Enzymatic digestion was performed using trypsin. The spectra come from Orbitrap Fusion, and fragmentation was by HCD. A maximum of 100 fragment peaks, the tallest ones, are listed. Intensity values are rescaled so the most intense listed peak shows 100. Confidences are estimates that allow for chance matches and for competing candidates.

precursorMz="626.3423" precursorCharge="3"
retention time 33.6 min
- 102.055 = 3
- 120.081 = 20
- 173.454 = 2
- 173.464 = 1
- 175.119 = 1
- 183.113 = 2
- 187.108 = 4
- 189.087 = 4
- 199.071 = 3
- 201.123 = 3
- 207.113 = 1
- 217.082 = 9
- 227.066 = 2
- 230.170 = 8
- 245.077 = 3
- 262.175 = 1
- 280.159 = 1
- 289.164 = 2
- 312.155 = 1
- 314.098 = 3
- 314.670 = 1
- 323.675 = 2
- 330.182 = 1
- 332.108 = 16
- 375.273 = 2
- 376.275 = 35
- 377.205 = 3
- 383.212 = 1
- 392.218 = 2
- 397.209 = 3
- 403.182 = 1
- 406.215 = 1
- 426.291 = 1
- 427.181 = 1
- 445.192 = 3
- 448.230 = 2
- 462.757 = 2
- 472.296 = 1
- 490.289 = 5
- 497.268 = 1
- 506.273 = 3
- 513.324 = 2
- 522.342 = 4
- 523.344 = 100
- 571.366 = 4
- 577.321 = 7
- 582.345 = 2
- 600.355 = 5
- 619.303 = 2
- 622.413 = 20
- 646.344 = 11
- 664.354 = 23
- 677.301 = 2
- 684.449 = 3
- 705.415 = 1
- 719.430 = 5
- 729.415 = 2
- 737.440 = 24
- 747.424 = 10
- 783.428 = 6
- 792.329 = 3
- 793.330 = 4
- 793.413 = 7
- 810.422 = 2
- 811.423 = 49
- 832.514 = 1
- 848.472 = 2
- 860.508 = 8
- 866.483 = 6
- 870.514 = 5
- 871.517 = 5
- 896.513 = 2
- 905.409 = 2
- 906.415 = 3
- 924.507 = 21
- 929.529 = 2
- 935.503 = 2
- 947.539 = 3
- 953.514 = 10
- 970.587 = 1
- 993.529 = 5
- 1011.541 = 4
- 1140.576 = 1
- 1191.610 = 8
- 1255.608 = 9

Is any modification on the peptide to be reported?
Yes. To report: a TMT 6/10/11-plex tag on the N-terminus, oxidation on M1 and a TMT 6/10/11-plex tag on K12.

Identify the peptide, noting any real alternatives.
[+229.1629]-M[+15.9949]LSSFLSEDVFK[+229.1629]
Probability correct: 99%
Other possibilities: none

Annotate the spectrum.
y1 = 376.28; y2 = 523.34; y2++ = 262.18; y3 = 622.41; y4 = 737.44; y5 = 866.48; y6 = 953.51; b1 = 377.21; b2 = 490.29; b3 = 577.32; b4 = 664.35; b5 = 811.42; b6 = 924.51; b7 = 1011.54; b8 = 1140.58; b9 = 1255.61; y4-H2O = 719.43; y5-H2O = 848.47; y6-H2O = 935.50; b2-CH4SO = 426.29; b3-CH4SO = 513.32; b4-CH4SO = 600.36; b4-H2O = 646.34; b5-CH4SO = 747.42; b5-H2O = 793.41; b6-CH4SO = 860.51; b7-CH4SO = 947.54; b7-H2O = 993.53; b9-CH4SO = 1191.61; a5 = 783.43; a6 = 896.51; int(LS-H2O) = 183.11; int(SE-CO) = 189.09; int(SE-H2O) = 199.07; int(LS) = 201.12; int(SE) = 217.08; int(ED-H2O) = 227.07; int(ED) = 245.08; int(SED-H2O) = 314.10; int(SED) = 332.11; int(LSED) = 445.19; immonium E = 102.06; immonium F = 120.08; whole tag = 230.17